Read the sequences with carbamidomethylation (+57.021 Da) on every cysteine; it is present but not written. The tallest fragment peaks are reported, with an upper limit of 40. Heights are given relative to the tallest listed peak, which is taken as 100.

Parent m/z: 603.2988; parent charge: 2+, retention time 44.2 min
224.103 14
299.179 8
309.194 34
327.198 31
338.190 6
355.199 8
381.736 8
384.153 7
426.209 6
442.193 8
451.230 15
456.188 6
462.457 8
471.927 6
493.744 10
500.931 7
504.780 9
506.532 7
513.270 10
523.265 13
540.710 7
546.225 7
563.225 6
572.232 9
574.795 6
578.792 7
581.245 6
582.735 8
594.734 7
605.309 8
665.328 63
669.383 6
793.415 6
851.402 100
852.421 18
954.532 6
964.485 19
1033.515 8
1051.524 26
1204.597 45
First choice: GPSIWDVFER
Estimated confidence: confident
Modifications: none
Molecular formula: C56H80N14O16
Monoisotopic mass: 1204.5877 Da
Precursor error: -3.8 ppm
Bond coverage: 6 of 9
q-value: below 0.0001
Protein match: Beta-glucosidase (CCNA_02220, A0A0H3C9V1)
Organism: Caulobacter vibrioides
Neutral mass: 1204.583 Da
Order taken from the database: D6-V7, F8-R10
Assigned peaks:
- 851.402: y6
- 665.328: y5
- 1051.524: y8
- 964.485: y7
- 451.230: y3
- 224.103: b3-H2O
- 523.265: b5-H2O
- 355.199: b4
- 1033.515: y8-H2O
- 426.209: y6(2+)
- 574.795: y9(2+)

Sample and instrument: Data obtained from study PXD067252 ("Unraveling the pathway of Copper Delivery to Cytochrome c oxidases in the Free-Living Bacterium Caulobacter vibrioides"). The material is from Caulobacter vibrioides NA1000. Experimental condition: strain: NA1000; material: whole cells. Digestion was done with trypsin. Acquisition instrument: timsTOF Pro.